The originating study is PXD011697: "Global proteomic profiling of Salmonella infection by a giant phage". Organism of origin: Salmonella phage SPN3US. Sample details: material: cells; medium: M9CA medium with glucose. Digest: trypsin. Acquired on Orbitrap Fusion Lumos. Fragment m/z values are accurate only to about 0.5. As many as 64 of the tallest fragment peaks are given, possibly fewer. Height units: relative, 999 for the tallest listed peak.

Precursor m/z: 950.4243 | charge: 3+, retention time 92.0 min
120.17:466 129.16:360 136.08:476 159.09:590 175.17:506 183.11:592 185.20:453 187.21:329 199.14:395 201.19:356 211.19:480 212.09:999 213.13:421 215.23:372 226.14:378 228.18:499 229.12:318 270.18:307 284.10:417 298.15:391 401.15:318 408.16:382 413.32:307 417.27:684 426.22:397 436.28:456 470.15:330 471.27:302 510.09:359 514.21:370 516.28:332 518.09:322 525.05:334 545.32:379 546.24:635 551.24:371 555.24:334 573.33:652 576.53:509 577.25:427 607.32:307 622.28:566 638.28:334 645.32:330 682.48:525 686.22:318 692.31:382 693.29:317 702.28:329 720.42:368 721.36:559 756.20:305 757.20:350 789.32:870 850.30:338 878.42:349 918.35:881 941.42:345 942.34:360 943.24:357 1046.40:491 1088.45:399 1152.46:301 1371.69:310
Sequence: LFM(ox)MFASPADM(ox)TLEWQESGVEGANR, 0.85 or LFMM(ox)FASPADM(ox)TLEWQESGVEGANR, 0.10
The doubt is over which residue is modified.
Monoisotopic mass: 2848.2506 Da
Error: +0.2 ppm
Intensity explained: 27%
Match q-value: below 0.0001
Observed mass: 2848.251 Da
Interpreted peaks, assuming the first: 175.17 -> y(1), 417.27 -> y(4), 546.24 -> y(5), 645.32 -> y(6), 702.28 -> y(7), 789.32 -> y(8), 918.35 -> y(9), 1046.40 -> y(10), 408.16 -> b(3), 686.22 -> b(5), 757.20 -> b(6), 941.42 -> b(8), 1152.46 -> b(20)^2+, 120.17 -> Imm-F, 159.09 -> Imm-W